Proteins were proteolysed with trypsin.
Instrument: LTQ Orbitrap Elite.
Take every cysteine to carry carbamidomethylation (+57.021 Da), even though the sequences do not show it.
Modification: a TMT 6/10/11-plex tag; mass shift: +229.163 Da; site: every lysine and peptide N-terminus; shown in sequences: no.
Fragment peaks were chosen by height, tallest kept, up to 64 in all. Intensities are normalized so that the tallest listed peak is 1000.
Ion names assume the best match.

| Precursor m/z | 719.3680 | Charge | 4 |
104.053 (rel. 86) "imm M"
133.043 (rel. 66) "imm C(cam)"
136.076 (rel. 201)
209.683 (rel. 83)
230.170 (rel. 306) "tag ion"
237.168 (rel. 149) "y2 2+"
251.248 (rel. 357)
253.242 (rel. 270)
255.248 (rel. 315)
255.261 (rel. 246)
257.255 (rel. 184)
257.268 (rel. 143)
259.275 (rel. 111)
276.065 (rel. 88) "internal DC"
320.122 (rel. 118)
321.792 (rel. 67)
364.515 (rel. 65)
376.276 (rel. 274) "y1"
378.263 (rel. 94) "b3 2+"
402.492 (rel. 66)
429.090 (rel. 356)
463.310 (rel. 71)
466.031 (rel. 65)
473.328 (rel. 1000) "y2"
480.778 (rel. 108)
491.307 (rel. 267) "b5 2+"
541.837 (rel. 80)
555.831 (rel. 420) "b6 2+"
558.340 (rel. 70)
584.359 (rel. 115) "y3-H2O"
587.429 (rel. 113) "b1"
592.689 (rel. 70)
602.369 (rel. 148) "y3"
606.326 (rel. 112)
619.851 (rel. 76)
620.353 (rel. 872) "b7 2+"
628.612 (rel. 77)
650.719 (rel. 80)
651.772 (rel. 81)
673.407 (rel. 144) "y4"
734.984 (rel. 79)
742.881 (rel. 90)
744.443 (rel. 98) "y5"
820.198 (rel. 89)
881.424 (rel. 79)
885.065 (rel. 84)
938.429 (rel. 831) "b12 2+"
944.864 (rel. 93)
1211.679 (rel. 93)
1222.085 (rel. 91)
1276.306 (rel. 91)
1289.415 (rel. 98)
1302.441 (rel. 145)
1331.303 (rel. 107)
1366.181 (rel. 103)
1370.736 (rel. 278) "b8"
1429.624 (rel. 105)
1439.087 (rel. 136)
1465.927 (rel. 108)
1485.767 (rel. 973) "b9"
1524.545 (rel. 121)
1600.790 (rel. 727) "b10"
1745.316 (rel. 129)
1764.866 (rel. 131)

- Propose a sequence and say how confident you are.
  KPAPEEEMDDCDAALAAEPK
Estimated probability: 99%

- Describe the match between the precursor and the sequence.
  Error in ppm: +1.2 (calculated m/z 719.3672).

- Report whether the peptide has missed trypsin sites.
  Zero.

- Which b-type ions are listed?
  b1, b3, b5, b6, b7, b8, b9, b10 and b12.